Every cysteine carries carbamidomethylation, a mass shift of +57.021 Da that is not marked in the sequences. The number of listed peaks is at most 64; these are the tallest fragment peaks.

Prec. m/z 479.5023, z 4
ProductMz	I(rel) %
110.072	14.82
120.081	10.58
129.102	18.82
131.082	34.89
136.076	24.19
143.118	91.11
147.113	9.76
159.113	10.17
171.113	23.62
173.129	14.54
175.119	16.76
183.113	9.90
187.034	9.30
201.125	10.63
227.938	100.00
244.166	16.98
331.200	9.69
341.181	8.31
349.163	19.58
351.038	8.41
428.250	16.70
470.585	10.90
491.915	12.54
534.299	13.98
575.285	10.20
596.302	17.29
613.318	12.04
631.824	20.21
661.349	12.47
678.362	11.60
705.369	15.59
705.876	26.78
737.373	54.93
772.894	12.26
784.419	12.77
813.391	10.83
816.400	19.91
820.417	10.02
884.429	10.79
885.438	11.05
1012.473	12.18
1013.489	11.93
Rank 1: GILSAPNHLQAAEM[Oxidation]YRK
Estimated confidence: 99%
PTMs: oxidation on M14; Elemental formula: C83H135N25O25S; Calculated mass: 1913.9782 Da; Precursor mass error: +1.0 ppm; Matched intensity: 58%; Bond coverage: 10 of 16; From protein: Uridine 5'-monophosphate synthase (UMPS, G5AQ72); Position in protein: 452-468; Stretches of unproven order: G1-I2, P6-N7, H8-L9, A12-E13, M14-R16
Peaks accounted for:
147.113 y1
613.318 y4
813.391 y6
884.429 y7
1012.473 y8
631.824 y10^2
737.373 y12^2
491.915 y12^3
772.894 y13^2
816.400 y14^2
171.113 b2
129.102 y1-H2O
678.362 y5-CH4SO
705.369 y12-CH4SO^2
143.118 a2
173.129 internal-LS-CO
183.113 internal-LS-H2O
201.125 internal-LS
349.163 internal-PNH
110.072 imm. H
136.076 imm. Y
705.876 y12-CH4SO^2 iso1
885.438 y7 iso1

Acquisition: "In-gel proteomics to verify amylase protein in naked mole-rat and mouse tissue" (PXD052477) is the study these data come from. The study covers Mus musculus and Heterocephalus glaber. Conditions of this sample: extract: in-gel tryptic digest. Digestion was done with trypsin. Setup: Orbitrap Exploris 480, HCD.